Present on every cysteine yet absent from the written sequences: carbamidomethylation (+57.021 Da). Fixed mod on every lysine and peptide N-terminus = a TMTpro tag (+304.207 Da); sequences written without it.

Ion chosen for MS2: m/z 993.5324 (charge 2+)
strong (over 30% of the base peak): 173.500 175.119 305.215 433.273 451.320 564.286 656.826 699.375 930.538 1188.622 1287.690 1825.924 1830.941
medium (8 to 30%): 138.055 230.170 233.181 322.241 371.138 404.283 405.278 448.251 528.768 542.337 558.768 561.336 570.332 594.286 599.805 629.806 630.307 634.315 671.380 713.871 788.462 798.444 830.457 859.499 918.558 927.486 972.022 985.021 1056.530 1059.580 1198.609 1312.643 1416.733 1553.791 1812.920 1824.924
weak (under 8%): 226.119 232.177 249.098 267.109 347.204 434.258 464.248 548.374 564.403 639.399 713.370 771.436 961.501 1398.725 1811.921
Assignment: QHEVEEAANILTATR (confidence 99%)
Calculated monoisotopic mass: 1985.0503 Da
Matched intensity: 61%
Source protein: Arf-GAP with coiled-coil, ANK repeat and PH domain-containing protein 2 (Acap2, Q5FVC7)
Observed mass: 1985.050 Da
Peak assignments:
175.119: y1
249.098: internal HE-H2O
267.109: internal HE
305.215: tag ion
347.204: y3
405.278: a1
433.273: b1
448.251: y4
542.337: a2
561.336: y5
564.286: b7++
570.332: b2
599.805: b8++
656.826: b9++
671.380: a3
699.375: b3
713.370: b10++
713.871: b10++ iso1
771.436: y7-NH3
788.462: y7
798.444: b4
859.499: y8
927.486: b5
930.538: y9
985.021: precursor-NH3++
1056.530: b6
1059.580: y10
1188.622: y11
1198.609: b8
1287.690: y12
1312.643: b9
1398.725: y13-H2O
1416.733: y13
1553.791: y14

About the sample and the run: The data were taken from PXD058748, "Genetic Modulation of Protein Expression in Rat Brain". The sample was taken from Rattus norvegicus. The protease used was trypsin. Run on Orbitrap Fusion, fragmented with HCD.